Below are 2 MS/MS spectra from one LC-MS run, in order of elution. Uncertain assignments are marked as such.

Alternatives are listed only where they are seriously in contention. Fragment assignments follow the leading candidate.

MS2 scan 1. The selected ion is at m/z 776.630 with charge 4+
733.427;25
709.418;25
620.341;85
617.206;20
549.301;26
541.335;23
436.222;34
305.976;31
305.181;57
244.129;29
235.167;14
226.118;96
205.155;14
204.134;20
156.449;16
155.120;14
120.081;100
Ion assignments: y2 (204.134) | y3 (305.181) | y4 (436.222) | y5 (549.301) | y6 (620.341) | y7 (733.427) | b3 (244.129) | b3-H2O (226.118) | immonium F (120.081)
Top candidate: GSVLPNSDKKADC[Carbamidomethyl]TITM[Oxidation]ADSDFLALMTGK picked at isotope +1
Estimated probability: 85%
Close rivals: another sequence or form - 15%
PTMs: carbamidomethylation on C13 and oxidation on M17; Elemental formula: C130H216N34O47S3; Explained intensity: 75%; Species: Homo sapiens

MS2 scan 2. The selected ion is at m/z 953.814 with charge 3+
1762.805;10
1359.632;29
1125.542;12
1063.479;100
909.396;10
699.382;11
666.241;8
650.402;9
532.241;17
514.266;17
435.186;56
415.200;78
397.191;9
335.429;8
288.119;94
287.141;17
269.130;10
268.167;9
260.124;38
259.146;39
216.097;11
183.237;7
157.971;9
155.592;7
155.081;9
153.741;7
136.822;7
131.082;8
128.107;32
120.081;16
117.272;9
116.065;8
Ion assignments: y7 (909.396) | y9 (1063.479) | y9²⁺ (532.241) | b2 (287.141) | b3 (415.200) | b4 (514.266) | b2-H2O (269.130) | b3-H2O (397.191) | a1 (128.107) | a2 (259.146) | int PG (155.081) | int LPG (268.167) | immonium F (120.081)
Top candidate: [Acetyl]-IMQVVDEKLPGLLGNFPGPFEEEMK
Estimated probability: 40%
Close rivals: another sequence or form - 60%

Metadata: The sample originates from Homo sapiens. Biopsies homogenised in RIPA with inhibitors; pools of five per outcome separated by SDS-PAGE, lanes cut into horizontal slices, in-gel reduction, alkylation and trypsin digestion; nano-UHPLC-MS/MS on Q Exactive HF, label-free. Conditions of this sample: run type: fraction series; material: kidney cortex biopsy, pooled; fraction: gel slice 23. The enzyme used for digestion was trypsin. Acquired on Q Exactive HF.